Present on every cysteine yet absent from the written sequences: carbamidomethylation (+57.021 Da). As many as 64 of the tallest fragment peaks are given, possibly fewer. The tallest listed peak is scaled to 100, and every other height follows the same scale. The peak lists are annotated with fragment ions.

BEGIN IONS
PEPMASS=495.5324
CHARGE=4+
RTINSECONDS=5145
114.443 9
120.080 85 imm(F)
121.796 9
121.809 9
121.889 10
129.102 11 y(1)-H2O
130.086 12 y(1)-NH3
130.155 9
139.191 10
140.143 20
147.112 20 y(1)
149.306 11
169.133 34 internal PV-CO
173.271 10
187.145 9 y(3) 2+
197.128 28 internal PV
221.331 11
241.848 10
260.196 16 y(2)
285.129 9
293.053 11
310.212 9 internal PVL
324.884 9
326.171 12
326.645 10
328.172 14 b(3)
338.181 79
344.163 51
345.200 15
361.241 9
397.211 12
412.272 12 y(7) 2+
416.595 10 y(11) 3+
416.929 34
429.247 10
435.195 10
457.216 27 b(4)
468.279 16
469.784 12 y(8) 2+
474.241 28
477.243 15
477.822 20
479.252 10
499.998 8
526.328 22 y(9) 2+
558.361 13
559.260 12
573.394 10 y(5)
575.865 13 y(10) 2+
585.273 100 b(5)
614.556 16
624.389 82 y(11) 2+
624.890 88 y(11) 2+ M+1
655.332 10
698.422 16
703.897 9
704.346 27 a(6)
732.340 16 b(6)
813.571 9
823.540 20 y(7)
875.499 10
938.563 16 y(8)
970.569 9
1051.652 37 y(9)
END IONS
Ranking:
1. GRNEQFPVLDHLLSIIK [confident]
PTMs: none; Molecular formula: C90H147N25O25; Calculated monoisotopic mass: 1978.1000 Da; Precursor error: +0.3 ppm; Explained intensity: 55%; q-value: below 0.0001; From protein: Small subunit processome component 20 homolog (UTP20, O75691); Protein's organism: Homo sapiens; Neutral mass: 1978.100 Da

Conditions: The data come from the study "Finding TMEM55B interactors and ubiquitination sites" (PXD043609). Species of origin: Homo sapiens. The study asks how the lysosomal protein TMEM55B coordinates cellular responses to oxidative stress. GFP-tagged TMEM55B (wild type or the PPXY-motif mutant P66A) was immunoprecipitated from U2OS cells treated with or without sodium arsenite, and the interactors and ubiquitination sites of TMEM55B were identified by mass spectrometry. Protease: trypsin. Instrument used: Orbitrap Fusion Lumos. Fragmentation used: HCD.